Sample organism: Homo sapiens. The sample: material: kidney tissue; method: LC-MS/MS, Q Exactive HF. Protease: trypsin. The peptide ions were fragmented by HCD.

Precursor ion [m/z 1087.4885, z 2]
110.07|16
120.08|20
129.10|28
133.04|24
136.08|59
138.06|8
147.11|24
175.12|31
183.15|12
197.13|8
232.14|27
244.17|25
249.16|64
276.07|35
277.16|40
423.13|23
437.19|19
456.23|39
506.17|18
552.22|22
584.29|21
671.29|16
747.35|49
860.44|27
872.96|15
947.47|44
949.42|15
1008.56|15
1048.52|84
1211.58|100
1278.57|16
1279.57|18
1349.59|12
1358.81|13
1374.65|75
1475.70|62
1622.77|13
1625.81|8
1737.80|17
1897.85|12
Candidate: YLC[Carbamidomethyl]DFTYYTSLYQSHGR, 0.99
Modified residues: carbamidomethylation on C3
Formula: C99H136N24O30S
Monoisotopic mass: 2172.9575 Da
Error: +2.3 ppm
Bond coverage: 14 of 16
Source protein: Pyroglutamyl-peptidase 1 (PGPEP1, Q9NXJ5)
Location: 147-163
Protein's organism: Homo sapiens
Neutral mass: 2172.962 Da
What each peak is: {"y1+": 175.12, "y2+": 232.14, "y4+": 456.23, "y5+": 584.29, "y6+": 747.35, "y7+": 860.44, "y8+": 947.47, "y9+": 1048.52, "y10+": 1211.58, "y11+": 1374.65, "y12+": 1475.70, "y13+": 1622.77, "y14+": 1737.80, "y15++": 949.42, "b2+": 277.16, "b3+": 437.19, "b4+": 552.22, "a2+": 249.16, "internal-C[Carbamidomethyl]D": 276.07, "internal-C[Carbamidomethyl]DF": 423.13, "imm H": 110.07, "imm F": 120.08, "imm C(cam)": 133.04, "imm Y": 136.08}